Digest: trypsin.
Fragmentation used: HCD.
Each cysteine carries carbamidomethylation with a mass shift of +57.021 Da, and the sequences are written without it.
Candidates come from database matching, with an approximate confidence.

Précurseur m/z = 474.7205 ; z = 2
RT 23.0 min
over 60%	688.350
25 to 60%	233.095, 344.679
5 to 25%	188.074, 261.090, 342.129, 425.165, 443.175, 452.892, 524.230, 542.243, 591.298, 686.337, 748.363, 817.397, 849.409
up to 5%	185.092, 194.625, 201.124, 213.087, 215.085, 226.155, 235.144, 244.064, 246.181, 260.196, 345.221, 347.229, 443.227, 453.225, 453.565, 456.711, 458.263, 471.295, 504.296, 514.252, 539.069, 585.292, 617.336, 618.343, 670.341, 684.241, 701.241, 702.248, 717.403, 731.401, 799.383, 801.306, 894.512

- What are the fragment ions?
  246.181 = y2 +VK | 347.229 = y3 +T | 591.298 = y5 +DE | 688.350 = y6 +P | 344.679 = y6 2+ | 817.397 = y7 +E | 261.090 = b2 +ME | 458.263 = y4-H2O | 670.341 = y6-H2O | 799.383 = y7-H2O | 233.095 = a2 | 185.092 = internal PD-CO | 201.124 = internal TV | 213.087 = internal PD | 342.129 = internal EPD | 443.175 = internal PDET | 542.243 = internal PDETV

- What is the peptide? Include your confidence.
    MEPDETVK: 0.99

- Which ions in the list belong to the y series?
  y2, y3, y5, y6 and y7.

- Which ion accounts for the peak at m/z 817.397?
  m/z 817.397 is labelled y7, which refers to the last 7 residues (EPDETVK), charge 1+.